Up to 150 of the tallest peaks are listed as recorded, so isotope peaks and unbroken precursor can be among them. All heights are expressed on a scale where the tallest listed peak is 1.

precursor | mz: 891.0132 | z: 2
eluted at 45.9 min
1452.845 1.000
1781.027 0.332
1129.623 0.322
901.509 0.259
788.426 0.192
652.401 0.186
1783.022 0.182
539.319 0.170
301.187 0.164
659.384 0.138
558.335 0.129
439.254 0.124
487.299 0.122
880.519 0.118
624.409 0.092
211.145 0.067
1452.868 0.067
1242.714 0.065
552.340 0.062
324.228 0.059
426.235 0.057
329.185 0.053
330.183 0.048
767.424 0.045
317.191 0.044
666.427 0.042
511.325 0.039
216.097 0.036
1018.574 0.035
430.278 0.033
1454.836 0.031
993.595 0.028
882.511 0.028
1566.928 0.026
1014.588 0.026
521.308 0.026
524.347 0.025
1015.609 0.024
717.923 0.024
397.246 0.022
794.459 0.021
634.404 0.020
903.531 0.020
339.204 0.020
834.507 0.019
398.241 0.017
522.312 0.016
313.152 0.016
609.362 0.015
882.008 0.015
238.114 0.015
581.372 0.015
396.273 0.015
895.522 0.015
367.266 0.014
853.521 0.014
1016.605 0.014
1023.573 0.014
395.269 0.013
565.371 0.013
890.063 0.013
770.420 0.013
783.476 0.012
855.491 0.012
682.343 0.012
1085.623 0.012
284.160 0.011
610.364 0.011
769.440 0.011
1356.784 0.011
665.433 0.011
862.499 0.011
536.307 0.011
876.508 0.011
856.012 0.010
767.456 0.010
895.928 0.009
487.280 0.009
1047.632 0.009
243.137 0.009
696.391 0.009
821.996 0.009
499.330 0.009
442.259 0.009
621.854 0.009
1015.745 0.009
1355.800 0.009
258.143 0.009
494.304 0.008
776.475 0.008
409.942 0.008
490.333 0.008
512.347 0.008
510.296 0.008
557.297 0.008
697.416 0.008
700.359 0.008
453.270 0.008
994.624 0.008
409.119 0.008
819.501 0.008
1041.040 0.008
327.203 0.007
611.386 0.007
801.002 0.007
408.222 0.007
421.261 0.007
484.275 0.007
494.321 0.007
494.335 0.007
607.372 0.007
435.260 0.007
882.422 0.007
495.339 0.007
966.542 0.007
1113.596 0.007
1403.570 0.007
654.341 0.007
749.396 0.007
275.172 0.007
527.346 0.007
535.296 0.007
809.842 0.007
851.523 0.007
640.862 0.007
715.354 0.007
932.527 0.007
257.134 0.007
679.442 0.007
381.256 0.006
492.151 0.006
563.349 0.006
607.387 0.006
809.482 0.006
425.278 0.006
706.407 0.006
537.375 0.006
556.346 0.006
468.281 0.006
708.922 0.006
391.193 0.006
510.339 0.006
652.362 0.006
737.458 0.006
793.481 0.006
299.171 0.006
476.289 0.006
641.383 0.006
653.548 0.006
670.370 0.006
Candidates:
* ASGLPLIDILETAGLAAR [0.99]
Modified residues: none; Chemical formula: C79H137N21O25; Theoretical neutral mass: 1780.0094 Da; Error: +1.3 ppm; From protein: Aspartate racemase (CCNA_02113, A0A0H3C877); Neutral mass: 1780.012 Da; Residues the ladder does not order: S2-G3, A16-R18
Annotated peaks:
  211.145 int. LP
  216.097 b3
  258.143 int. SGL
  301.187 a4
  317.191 y3
  324.228 int. LPL
  329.185 b4
  398.241 a5
  408.222 b5-18
  426.235 b5
  430.278 y4
  439.254 int. PLID
  442.259 y9-18^2+
  487.299 y5
  511.325 a6
  521.308 b6-18
  522.312 b6-18 iso1
  539.319 b6
  552.340 int. PLIDI
  558.335 y6
  621.854 y12^2+
  624.409 a7
  641.383 y7-18
  652.401 b7
  659.384 y7
  717.923 y14-18^2+
  767.424 b8
  770.420 y8-18
  783.476 y15^2+
  788.426 y8
  855.491 y17^2+
  862.499 b9-18
  880.519 b9
  882.008 parent-18^2+
  882.511 parent-17^2+
  901.509 y9
  993.595 b10
  1014.588 y10
  1129.623 y11
  1242.714 y12
  1355.800 y13
  1452.845 y14
  1781.027 parent

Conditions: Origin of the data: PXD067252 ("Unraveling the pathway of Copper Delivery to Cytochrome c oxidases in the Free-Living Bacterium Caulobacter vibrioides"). Sample organism: Caulobacter vibrioides NA1000. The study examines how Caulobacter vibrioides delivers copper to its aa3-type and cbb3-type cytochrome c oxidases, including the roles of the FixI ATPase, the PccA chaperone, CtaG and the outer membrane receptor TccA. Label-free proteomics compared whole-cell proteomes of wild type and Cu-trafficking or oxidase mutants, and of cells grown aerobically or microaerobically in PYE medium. Sample details: strain: NA1000; material: whole cells. The peptides result from digestion with trypsin. Source instrument: timsTOF Pro.